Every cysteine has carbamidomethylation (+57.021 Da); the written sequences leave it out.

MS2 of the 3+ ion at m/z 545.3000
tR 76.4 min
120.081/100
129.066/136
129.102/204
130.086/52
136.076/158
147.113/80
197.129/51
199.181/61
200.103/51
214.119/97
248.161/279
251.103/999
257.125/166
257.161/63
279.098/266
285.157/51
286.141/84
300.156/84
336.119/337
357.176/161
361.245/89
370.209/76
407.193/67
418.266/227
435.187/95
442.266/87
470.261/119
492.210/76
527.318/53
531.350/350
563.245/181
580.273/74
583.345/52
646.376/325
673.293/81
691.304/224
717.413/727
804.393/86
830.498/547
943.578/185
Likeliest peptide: DYGVGAQILADLGITK (prob. 99%)
Matched intensity: 92%
Bond coverage: 14 of 15
Protein match: Riboflavin biosynthesis protein RibBA (ribBA, A0A857DHS9)
Protein positions: 336-351
Observed mass: 1632.878 Da
Residues the ladder does not order: D1-Y2
Peaks accounted for:
  129.066 internal GA
  129.102 y1-H2O
  130.086 y1-NH3
  136.076 immonium Y
  147.113 y1
  200.103 internal AQ
  214.119 internal GVG
  248.161 y2
  251.103 a2
  257.125 internal GAQ
  279.098 b2
  285.157 internal GVGA
  286.141 internal DLG
  300.156 internal LAD
  336.119 b3
  357.176 internal ADLG
  361.245 y3
  370.209 internal GAQI
  407.193 a4
  418.266 y4
  435.187 b4
  492.210 b5
  527.318 y10-H2O 2+
  531.350 y5
  563.245 b6
  646.376 y6
  673.293 b7-H2O
  691.304 b7
  717.413 y7
  804.393 b8
  830.498 y8
  943.578 y9

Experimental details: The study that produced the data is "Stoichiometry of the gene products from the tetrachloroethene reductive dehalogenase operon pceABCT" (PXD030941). Derived from Dehalobacter restrictus. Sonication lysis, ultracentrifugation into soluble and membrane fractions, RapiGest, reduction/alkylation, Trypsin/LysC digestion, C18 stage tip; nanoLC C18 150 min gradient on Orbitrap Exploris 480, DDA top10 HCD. Protein digestion was performed with trypsin. Instrument: Orbitrap Exploris 480 (fragmentation by HCD).